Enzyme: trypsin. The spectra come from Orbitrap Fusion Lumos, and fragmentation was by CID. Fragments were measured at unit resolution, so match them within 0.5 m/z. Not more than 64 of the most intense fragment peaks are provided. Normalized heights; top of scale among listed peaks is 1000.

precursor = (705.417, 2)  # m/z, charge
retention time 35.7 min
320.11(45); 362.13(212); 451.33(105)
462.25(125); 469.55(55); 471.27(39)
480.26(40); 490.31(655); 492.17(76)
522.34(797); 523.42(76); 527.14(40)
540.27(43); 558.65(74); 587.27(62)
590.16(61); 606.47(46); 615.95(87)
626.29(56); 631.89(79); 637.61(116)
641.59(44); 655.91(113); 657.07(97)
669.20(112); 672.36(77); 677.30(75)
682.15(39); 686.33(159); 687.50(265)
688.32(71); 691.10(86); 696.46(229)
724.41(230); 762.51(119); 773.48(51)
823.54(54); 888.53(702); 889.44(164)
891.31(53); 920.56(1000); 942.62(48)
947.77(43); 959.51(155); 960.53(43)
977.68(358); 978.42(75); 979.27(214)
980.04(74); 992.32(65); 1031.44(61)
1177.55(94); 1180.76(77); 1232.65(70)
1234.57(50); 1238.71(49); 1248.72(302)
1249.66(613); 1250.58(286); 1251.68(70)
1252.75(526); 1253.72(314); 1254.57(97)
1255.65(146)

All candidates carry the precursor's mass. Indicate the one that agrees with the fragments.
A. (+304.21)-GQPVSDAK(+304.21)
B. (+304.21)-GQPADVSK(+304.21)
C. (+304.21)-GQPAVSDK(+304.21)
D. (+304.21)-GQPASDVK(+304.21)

Final answer: A, (+304.21)-GQPVSDAK(+304.21).

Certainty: near certain, 99%
Annotation: 362.13 is b1; 451.33 is y1; 462.25 is a2; 490.31 is b2; 522.34 is y2; 523.42 is y2 13C; 587.27 is b3; 686.33 is b4; 696.46 is precursor-H2O^2; 724.41 is y4; 773.48 is b5; 823.54 is y5; 888.53 is b6; 889.44 is b6 13C; 920.56 is y6; 942.62 is b7-NH3; 959.51 is b7; 960.53 is b7 13C